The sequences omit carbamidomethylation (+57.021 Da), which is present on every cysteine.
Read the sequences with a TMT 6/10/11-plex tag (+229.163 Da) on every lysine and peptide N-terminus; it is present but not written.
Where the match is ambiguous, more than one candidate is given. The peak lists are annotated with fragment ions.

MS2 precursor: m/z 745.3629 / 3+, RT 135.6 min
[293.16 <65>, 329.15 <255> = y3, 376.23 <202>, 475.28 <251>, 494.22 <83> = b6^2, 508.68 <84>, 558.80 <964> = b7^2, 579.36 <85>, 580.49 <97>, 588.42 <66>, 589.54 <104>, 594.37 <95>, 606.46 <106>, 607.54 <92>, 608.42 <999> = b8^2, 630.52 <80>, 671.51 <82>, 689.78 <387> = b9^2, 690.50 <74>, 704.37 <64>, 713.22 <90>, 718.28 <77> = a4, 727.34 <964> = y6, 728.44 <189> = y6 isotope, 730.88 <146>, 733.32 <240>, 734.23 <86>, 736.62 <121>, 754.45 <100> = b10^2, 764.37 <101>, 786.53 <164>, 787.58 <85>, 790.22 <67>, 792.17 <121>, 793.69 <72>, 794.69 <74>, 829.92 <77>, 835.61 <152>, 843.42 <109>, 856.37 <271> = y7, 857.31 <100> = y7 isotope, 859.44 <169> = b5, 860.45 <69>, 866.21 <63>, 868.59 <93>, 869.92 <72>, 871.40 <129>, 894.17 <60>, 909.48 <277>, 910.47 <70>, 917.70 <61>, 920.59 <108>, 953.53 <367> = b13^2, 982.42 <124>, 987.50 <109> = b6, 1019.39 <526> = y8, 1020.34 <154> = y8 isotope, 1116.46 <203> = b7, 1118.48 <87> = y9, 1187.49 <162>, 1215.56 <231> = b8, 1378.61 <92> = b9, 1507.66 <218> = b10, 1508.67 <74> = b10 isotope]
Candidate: LNECLQEVYEPDWPGR
Probability correct: 99%
Other contenders: none
Theoretical neutral mass: 2233.0677 Da | Error: -0.4 ppm | Share of listed intensity explained: 59% | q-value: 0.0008 | Protein's organism: Homo sapiens | Measured neutral mass: 2233.067 Da

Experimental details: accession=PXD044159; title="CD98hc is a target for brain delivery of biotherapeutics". Sample from Homo sapiens. Protease for the digest: trypsin. Spectra were acquired by CID fragmentation; the instrument was Orbitrap Fusion. Low-resolution MS/MS; allow 0.5 m/z on fragment masses.